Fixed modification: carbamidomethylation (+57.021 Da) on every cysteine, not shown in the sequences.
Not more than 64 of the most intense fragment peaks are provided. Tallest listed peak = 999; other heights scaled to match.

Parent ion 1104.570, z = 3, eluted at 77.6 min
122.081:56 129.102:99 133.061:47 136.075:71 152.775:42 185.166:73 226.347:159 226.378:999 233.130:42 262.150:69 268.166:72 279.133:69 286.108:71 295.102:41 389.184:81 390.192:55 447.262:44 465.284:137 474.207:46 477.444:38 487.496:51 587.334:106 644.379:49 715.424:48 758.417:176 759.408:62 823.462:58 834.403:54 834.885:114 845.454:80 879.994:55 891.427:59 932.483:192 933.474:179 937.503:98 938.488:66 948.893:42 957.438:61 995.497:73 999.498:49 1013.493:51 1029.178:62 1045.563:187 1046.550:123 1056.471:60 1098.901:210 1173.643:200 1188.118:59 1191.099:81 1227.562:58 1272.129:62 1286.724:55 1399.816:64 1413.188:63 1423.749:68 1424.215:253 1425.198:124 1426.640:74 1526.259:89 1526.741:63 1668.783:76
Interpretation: IITHPNFN[+0.9840]GNTLDN[+0.9840]DIMLIKLSSPATLNSR
Reliability: 0.80
Lower-ranked matches: IITHPNFN[+0.9840]GN[+0.9840]TLDNDIMLIKLSSPATLNSR (confidence 0.10); IITHPN[+0.9840]FNGNTLDN[+0.9840]DIMLIKLSSPATLNSR (confidence 0.05)
Too few site-determining ions to place the modification firmly.
Protein's organism: Sus scrofa
Fragment assignments under the best match:
262.15: y2
758.42: y7
845.45: y8
932.48: y9
1045.56: y10
1173.64: y11
587.33: y11(2+)
1286.72: y12
1399.82: y13
879.99: y16(2+)
937.50: y17(2+)
1424.22: y26(2+)
1029.18: y28(3+)
465.28: b4
823.46: b7
938.49: b8
995.50: b9
1668.78: b15
834.89: b15(2+)
891.43: b16(2+)
1013.49: b18(2+)
1098.90: parent-NH3(3+)

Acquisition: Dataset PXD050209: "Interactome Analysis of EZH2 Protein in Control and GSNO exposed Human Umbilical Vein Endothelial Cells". The biological source of the sample is Homo sapiens. Sample details: strain: HUVEC; material: endothelial cell lysate; extract: EZH2 immunoprecipitate. Protein digestion was performed with trypsin. Instrument = Orbitrap Exploris 240; fragmentation = HCD.